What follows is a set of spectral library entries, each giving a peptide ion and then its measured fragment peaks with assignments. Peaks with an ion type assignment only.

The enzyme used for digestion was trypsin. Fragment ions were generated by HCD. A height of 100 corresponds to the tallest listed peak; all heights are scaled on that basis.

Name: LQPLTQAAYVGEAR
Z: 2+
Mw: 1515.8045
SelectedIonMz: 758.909
moz: [1275.670, 1065.532, 183.149, 836.426, 765.389, 242.150, 211.144, 175.119, 964.485, 136.076, 694.352, 225.123, 246.156, 312.192, 432.221, 531.289, 638.339, 1178.617, 440.250, 294.181, 230.114, 511.288, 197.128, 629.333, 947.461, 229.129, 215.139]
abundance: [100, 62, 49, 45, 41, 39, 35, 29, 27, 24, 20, 19, 19, 16, 15, 12, 11, 10, 10, 9, 7, 7, 7, 6, 6, 6, 5]
ann: ["y_12", "y_10", "int. PL-CO", "y_8", "y_7", "b_2", "int. PL", "y_1", "y_9", "imm Y", "y_6", "b_2-NH3", "y_2", "int. PLT", "y_4", "y_5", "y_12++", "y_11", "int. QPLT", "int. PLT-H2O", "int. TQ", "int. PLTQA", "int. LT-H2O", "y_12-H2O++", "y_9-NH3", "y_2-NH3", "int. LT"]
Confidence: 99%